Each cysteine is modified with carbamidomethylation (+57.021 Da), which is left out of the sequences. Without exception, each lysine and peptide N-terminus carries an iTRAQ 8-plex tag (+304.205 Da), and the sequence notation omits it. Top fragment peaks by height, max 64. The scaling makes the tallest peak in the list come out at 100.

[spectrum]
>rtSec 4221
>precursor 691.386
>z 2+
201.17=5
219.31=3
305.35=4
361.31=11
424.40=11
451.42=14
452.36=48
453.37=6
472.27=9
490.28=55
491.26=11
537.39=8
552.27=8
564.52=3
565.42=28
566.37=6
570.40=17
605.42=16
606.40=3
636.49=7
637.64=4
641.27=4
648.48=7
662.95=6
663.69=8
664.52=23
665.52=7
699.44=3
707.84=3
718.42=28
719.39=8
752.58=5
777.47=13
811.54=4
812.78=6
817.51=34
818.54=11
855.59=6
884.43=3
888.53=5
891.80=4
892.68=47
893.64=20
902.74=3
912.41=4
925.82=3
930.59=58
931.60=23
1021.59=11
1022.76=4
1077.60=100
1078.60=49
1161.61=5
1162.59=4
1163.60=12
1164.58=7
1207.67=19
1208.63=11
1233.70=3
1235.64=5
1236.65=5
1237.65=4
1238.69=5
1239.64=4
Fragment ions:
930.59 → y8+
490.28 → y4+
452.36 → b1+
892.68 → b5+
817.51 → y7+
718.42 → y6+
565.42 → b2+
664.52 → b3+
931.60 → y8+ M+1
893.64 → b5+ M+1
1207.67 → b8+
605.42 → y5+
777.47 → b4+
361.31 → y3+
491.26 → y4+ M+1
424.40 → a1+
818.54 → y7+ M+1
1021.59 → b6+
1208.63 → b8+ M+1
472.27 → y4-H2O+
719.39 → y6+ M+1
537.39 → a2+
665.52 → b3+ M+1
636.49 → a3+
453.37 → b1+ M+1
566.37 → b2+ M+1
1022.76 → b6+ M+1
606.40 → y5+ M+1
Top hit: FLVLDEADR
Conf.: 99%
Chemical formula: C55[13C]7H100N15[15N]O19; Share of listed intensity explained: 61%; Bond coverage: 7 of 8; Stretches of unproven order: A7-D8

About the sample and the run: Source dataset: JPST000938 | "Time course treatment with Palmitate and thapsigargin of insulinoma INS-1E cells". This one is from Rattus rattus. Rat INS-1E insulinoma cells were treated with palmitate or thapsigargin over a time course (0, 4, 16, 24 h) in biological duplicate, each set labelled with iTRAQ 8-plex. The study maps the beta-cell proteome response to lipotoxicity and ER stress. Recorded for this sample: material: INS-1E insulinoma cells; strain: INS-1E. Protease: trypsin. Instrument: LTQ Orbitrap Velos, CID. MS2 resolution: low (0.5 m/z tolerance).